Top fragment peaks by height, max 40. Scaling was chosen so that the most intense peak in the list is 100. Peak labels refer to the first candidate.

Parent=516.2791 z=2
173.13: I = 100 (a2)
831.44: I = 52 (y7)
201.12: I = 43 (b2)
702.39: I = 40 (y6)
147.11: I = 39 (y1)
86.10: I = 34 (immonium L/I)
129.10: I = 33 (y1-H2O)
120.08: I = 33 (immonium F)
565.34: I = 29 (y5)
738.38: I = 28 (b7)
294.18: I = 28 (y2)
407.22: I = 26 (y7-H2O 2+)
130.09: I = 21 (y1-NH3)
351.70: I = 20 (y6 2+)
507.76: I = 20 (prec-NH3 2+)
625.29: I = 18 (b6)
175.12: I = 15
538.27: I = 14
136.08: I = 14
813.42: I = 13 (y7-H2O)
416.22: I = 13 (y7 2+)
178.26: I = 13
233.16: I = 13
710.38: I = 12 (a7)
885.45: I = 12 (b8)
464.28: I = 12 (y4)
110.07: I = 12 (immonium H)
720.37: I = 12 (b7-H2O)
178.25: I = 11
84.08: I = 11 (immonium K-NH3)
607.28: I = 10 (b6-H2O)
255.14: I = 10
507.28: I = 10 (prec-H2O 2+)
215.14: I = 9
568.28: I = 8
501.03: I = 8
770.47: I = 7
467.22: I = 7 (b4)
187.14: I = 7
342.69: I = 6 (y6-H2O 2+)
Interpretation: SLEHTGIFK (firm, 99%)
Error: -1.1 ppm | Bond coverage: 7 of 8 | Precursor neutral mass: 1030.544 Da | Cleavage: one end was not made by the enzyme | Order taken from the database: S1-L2

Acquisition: Conditions of this sample: organism: Saccharomyces cerevisiae. Proteins were cut into peptides with trypsin. Fragmentation used: HCD.